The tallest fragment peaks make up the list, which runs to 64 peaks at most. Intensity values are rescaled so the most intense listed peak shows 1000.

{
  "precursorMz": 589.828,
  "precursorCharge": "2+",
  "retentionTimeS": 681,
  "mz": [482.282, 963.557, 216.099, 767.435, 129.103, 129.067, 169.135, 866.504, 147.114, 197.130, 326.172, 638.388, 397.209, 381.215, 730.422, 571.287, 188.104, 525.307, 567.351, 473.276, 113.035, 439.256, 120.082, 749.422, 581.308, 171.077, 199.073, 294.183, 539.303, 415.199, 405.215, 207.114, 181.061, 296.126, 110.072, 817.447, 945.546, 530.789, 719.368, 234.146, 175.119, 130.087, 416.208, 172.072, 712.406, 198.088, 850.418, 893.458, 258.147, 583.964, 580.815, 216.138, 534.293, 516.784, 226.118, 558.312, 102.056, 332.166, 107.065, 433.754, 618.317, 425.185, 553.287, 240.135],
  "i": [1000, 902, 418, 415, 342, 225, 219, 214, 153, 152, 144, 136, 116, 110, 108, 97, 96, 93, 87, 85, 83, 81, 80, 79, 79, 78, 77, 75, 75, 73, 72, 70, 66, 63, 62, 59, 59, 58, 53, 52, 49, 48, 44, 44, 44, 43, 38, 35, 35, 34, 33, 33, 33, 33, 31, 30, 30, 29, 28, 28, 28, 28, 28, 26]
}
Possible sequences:
#1 TNPVELKYSK: 99%
Formula: C53H87N13O17; Monoisotopic mass: 1177.6343 Da; Matched intensity: 75%; Species: Acididesulfobacillus acetoxydans; Precursor neutral mass: 1177.641 Da; Order not fixed by the main ion series: none
Peak identities: 102.056 [Imm-E] | 129.103 [y(1)-H2O] | 130.087 [y(1)-NH3] | 147.114 [y(1)] | 169.135 [internal-PV-CO] | 188.104 [a(2)] | 197.130 [internal-PV] | 198.088 [b(2)-H2O] | 199.073 [b(2)-NH3] | 216.099 [b(2)] | 216.138 [y(2)-H2O] | 234.146 [y(2)] | 296.126 [b(3)-NH3] | 326.172 [internal-PVE] | 397.209 [y(3)] | 433.754 [y(7)++] | 439.256 [internal-PVEL] | 473.276 [y(8)-H2O++] | 482.282 [y(8)++] | 525.307 [y(4)] | 530.789 [y(9)-NH3++] | 534.293 [internal-ELKY] | 539.303 [y(9)++] | 567.351 [internal-PVELK] | 581.308 [precursor-NH3++] | 638.388 [y(5)] | 730.422 [internal-PVELKY] | 749.422 [y(6)-H2O] | 767.435 [y(6)] | 866.504 [y(7)] | 945.546 [y(8)-H2O] | 963.557 [y(8)]

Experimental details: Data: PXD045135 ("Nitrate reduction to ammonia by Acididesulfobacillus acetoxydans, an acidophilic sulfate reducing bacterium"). Species sampled: Acididesulfobacillus acetoxydans. Experimental condition: strain: DSM 29876; material: cells; medium: anoxic basal medium with glycerol and yeast extract; time: mid-exponential phase; treatment: sulfate as electron acceptor (20 mM sulfate). The enzyme used for digestion was trypsin. Spectra were recorded on Orbitrap Exploris 480 using HCD fragmentation.